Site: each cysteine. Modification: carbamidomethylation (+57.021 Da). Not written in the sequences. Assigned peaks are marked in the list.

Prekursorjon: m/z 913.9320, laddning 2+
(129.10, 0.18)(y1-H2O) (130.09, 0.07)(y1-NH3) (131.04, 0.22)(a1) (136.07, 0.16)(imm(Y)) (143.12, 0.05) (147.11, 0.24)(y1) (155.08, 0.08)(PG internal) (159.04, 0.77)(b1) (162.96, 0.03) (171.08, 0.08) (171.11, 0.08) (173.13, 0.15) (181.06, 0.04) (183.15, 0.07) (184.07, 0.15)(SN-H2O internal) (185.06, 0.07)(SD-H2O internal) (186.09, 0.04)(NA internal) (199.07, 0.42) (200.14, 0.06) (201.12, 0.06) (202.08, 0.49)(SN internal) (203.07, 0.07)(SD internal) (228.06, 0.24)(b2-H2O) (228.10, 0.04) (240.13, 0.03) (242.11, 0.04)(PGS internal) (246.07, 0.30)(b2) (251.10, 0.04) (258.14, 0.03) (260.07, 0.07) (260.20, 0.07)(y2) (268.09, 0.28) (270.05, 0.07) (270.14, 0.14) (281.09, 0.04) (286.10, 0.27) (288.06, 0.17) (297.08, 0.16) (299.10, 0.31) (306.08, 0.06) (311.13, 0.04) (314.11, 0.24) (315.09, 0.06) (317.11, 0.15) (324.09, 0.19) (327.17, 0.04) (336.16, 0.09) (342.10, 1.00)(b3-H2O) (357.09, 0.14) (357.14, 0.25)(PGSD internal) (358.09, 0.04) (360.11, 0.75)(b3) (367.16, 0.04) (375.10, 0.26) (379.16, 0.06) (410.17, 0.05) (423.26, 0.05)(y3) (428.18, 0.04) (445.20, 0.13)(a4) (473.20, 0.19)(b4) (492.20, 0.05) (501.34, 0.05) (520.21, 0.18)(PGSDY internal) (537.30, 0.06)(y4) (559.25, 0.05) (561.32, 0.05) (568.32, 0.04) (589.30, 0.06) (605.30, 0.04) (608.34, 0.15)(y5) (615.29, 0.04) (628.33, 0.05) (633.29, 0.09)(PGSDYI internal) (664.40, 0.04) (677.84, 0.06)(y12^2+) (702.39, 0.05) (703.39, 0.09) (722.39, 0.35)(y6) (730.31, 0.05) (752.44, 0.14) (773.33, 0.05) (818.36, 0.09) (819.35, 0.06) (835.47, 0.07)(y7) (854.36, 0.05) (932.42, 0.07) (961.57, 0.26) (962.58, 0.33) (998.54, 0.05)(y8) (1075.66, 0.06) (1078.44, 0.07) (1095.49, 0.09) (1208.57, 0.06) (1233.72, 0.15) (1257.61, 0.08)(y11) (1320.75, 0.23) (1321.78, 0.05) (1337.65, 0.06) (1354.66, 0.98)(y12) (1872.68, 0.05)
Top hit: [Carbamyl]-DSNIPGSDYINANYIK
How sure: 99%
Chemical formula: C79H119N21O29
Precursor mass error: +0.7 ppm
Share of listed intensity explained: 53%
From protein: Tyrosine-protein phosphatase non-receptor type 6 (PTPN6, P29350)
Organism: Homo sapiens
Stretches of unproven order: G6-D8

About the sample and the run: Sample species: Homo sapiens. Sample details: material: lung tissue; clinical group: lung squamous cell carcinoma tumor; method: label-free LC-MS/MS, Q Exactive, basic reversed-phase fractionation; fraction: bRPLC fraction 06. Cleavage enzyme: trypsin. Fragmentation used: HCD.